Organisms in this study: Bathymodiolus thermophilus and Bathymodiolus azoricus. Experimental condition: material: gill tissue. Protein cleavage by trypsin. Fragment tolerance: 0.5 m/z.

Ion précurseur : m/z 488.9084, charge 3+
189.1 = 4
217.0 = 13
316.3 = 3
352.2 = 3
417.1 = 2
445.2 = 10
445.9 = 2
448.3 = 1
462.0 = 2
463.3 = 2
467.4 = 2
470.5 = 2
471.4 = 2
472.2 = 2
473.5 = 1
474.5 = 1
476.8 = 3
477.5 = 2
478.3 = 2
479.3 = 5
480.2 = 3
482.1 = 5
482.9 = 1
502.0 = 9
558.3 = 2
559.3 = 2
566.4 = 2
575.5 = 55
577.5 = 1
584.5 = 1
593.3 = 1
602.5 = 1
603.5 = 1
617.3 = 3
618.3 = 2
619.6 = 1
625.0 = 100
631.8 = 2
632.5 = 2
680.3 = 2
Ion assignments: y4 at 566.4; y5++ +H at 352.2; y7++ +IW at 502.0; y8++ +F at 575.5; y9++ +V at 625.0; y9+++ at 417.1; b2 +SE at 217.0; b3 +V at 316.3; a2 at 189.1; y6++ or b4-H2O at 445.2
First choice: SEVFIWHPFM(ox)R 99%
Elemental formula: C70H97N17O16S
Precursor error: +0.9 ppm
Bond coverage: 5 of 10
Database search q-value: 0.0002
Residues the ladder does not order: S1-E2, I5-W6, P8-R11